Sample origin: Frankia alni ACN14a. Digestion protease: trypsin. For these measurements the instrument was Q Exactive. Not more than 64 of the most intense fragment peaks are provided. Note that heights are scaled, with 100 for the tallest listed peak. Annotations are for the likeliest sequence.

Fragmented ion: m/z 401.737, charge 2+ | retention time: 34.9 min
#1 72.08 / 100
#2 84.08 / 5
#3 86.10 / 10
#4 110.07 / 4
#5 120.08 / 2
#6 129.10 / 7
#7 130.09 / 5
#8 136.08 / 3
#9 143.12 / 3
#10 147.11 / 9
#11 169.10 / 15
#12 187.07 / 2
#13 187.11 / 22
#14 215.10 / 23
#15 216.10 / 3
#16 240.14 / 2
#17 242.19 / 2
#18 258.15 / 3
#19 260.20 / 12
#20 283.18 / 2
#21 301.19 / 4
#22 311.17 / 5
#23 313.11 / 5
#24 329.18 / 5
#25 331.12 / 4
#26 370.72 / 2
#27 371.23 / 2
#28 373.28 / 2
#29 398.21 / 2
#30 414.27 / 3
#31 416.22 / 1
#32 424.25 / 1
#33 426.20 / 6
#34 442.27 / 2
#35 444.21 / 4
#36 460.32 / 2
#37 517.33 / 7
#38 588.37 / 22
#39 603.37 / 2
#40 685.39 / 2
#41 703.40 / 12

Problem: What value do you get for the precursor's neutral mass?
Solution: It comes to 801.459 Da, via (m/z − 1.00728) × 2.

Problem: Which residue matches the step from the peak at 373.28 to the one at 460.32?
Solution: The residue matching the gap of 87.04 is serine (S), residue mass 87.03.

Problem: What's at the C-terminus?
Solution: K, that is, lysine.

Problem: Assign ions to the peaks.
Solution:
147.11 y1 +K
260.20 y2 +L
373.28 y3 +L
460.32 y4 +S
517.33 y5 +G
588.37 y6 +A
703.40 y7 +D
215.10 b2 +VD
129.10 y1-H2O
130.09 y1-NH3
242.19 y2-H2O
685.39 y7-H2O
187.11 a2
258.15 a3
187.07 int DA
216.10 int AGS
329.18 int AGSL
331.12 int DAGS
371.23 int GSLL
72.08 imm V
84.08 imm K-NH3
86.10 imm L/I

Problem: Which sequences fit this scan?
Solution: VDAGSLLK [confident, 99%]

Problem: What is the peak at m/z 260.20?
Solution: The signal at m/z 260.20 corresponds to y2, namely the last 2 residues (LK), charge 1+.

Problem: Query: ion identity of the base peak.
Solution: At m/z 72.08: imm V, corresponding to the immonium ion of valine.